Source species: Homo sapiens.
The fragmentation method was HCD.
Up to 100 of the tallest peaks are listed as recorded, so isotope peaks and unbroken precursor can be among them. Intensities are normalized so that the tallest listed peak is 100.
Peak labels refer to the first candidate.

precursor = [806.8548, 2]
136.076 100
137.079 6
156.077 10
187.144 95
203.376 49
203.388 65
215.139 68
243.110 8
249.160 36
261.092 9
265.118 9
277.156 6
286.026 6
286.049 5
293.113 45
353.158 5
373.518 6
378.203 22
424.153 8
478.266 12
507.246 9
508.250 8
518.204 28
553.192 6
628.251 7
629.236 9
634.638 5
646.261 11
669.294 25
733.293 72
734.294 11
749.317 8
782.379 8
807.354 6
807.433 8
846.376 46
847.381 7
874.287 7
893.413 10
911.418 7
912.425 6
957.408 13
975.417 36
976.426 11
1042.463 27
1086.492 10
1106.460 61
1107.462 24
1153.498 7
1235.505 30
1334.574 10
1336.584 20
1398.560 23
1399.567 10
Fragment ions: 156.077 y1; 243.110 y2; 518.204 y4; 646.261 y5; 733.293 y6; 846.376 y7; 975.417 y8; 1106.460 y9; 1235.505 y10; 1398.560 y11; 215.139 b2; 378.203 b3; 507.246 b4; 353.158 y3-H2O; 628.251 y5-H2O; 629.236 y5-NH3; 669.294 y6-CH4SO; 782.379 y7-CH4SO; 911.418 y8-CH4SO; 957.408 y8-H2O; 1042.463 y9-CH4SO; 1334.574 y11-CH4SO; 749.317 b6-H2O; 187.144 a2; 249.160 LY-CO internal; 261.092 EM internal; 265.118 YE-CO internal; 277.156 LY internal; 293.113 YE internal; 424.153 YEM internal; 136.076 Imm-Y; 137.079 Imm-Y+i; 734.294 y6+i; 847.381 y7+i; 912.425 y8-CH4SO+i; 976.426 y8+i; 1107.462 y9+i; 1399.567 y11+i
Peptide: TLYEMELSQM(+15.99)QSH (confident, 99%)
Mods: oxidation on M10
Chemical formula: C67H105N17O25S2
Bond coverage: 10 of 12
Protein: Keratin, type II cytoskeletal 2 oral (KRT76, Q01546)
Organism: Homo sapiens
Neutral mass: 1611.695 Da
Residues the ladder does not order: T1-L2, M10-Q11